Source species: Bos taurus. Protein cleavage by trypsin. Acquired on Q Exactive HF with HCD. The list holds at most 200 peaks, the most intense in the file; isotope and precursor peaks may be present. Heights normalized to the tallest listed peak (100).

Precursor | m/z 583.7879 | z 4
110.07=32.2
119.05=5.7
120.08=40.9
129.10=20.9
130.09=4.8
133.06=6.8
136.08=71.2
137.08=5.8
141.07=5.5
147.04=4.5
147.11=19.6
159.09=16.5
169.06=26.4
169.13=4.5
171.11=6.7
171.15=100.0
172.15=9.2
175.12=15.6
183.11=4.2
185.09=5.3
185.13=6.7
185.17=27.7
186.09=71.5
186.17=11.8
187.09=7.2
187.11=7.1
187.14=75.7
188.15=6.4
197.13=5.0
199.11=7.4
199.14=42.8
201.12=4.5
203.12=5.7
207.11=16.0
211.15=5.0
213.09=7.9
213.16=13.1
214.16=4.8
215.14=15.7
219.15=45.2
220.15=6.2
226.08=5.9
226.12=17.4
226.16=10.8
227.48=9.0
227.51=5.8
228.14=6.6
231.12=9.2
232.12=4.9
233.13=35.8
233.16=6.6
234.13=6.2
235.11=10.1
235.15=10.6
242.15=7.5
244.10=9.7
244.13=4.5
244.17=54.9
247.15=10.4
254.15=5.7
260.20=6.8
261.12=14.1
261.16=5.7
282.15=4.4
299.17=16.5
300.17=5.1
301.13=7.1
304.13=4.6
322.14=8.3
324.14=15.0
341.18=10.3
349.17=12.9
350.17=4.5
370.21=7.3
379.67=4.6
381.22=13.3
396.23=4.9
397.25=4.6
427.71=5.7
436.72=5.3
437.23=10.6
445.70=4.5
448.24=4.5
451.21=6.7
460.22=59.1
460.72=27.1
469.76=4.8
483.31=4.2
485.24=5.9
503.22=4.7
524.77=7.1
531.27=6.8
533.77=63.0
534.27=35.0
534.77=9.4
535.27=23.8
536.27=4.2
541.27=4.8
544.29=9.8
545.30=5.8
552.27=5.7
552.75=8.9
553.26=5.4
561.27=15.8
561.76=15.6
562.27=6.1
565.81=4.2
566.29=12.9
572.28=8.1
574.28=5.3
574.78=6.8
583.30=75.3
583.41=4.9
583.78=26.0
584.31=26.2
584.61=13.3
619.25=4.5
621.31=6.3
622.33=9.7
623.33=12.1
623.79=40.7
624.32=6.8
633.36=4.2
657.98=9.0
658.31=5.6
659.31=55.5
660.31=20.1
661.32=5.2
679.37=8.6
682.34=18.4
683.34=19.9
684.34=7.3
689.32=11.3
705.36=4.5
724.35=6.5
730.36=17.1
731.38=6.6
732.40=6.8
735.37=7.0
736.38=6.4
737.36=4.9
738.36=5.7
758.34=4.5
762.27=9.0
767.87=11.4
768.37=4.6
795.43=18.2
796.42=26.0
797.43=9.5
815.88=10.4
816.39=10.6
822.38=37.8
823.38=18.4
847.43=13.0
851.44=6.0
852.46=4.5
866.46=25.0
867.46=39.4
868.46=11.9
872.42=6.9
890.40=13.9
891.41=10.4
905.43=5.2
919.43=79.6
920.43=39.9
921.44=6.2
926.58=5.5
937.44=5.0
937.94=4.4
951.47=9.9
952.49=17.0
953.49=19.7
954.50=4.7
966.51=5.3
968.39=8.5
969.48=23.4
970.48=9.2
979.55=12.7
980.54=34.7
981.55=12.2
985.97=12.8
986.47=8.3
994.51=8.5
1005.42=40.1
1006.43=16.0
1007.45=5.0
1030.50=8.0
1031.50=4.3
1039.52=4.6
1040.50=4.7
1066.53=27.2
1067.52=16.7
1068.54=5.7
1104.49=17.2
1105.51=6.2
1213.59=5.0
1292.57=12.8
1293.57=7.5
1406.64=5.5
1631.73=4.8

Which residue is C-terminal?
Lysine (K)

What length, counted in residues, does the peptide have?
19 residues in total.

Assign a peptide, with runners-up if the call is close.
VVYPDKPQLGMVDC[+57.0215]WYHPK (99%)

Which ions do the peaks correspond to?
171.15 is a2; 136.08 is imm Y; 244.17 is y2; 199.14 is b2; 1005.42 is y7; 110.07 is imm H; 583.78 is precursor^4; 129.10 is y1-H2O; 147.11 is y1; 1104.49 is y8; 730.36 is y5; 159.09 is imm W; 299.17 is internal QLG; 1006.43 is y7 13C; 890.40 is y6; 381.22 is y3; 985.97 is y16^2; 1292.57 is y10; 226.16 is y2-H2O; 816.39 is y13^2 13C; 815.88 is y13^2; 341.18 is internal PDK; 544.29 is y4; 172.15 is a2 13C; 552.75 is y8^2; 986.47 is y16^2 13C; 1293.57 is y10 13C; 137.08 is imm Y 13C; 553.26 is y8^2 13C; 574.28 is b5; 300.17 is internal QLG 13C; 937.44 is y15^2; 396.23 is internal PQLG; 130.09 is y1-NH3; 503.22 is y7^2; 445.70 is y6^2; 937.94 is y15^2 13C
Another precursor seems to contribute: RVFITDDFHDMMPK [z=3] - 732.40 is b6; 758.34 is y6; 847.43 is b7; 994.51 is b8